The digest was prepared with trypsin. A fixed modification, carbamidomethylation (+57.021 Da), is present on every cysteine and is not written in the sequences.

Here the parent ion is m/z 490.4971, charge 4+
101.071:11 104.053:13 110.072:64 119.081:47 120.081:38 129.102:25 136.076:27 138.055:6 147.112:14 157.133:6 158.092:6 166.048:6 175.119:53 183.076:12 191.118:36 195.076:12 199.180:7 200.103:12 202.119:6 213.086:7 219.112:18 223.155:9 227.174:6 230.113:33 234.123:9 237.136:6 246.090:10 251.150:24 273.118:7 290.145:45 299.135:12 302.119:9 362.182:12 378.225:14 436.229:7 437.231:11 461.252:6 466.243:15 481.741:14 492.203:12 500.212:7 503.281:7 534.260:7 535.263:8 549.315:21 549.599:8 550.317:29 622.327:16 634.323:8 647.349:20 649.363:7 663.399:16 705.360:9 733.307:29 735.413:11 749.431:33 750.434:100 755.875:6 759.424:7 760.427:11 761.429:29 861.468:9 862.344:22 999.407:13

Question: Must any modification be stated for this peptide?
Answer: None.

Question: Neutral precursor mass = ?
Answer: With 1.00728 as the proton mass, (m/z − 1.00728) × 4 = 1957.959 Da.

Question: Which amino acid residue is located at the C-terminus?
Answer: Residue: arginine (R).

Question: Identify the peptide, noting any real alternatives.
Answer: {"AQLHVQGLLHESGPSDDR": "99%"}

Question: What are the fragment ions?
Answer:
mz,ion
101.07,immonium Q
110.07,immonium H
158.09,y1-NH3
175.12,y1
183.08,b2-NH3
200.10,b2
273.12,y2-NH3
290.15,y2
492.20,y4
500.21,y9 2+
549.32,b5
549.60,y15 3+
733.31,y7
862.34,y8
999.41,y9

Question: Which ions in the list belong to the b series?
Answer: b2 and b5.

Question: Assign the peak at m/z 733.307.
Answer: m/z 733.307 is y7: the last 7 residues (SGPSDDR), charge 1+.

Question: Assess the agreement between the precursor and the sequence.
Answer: m/z (calc) = 490.4974; error = -0.7 ppm.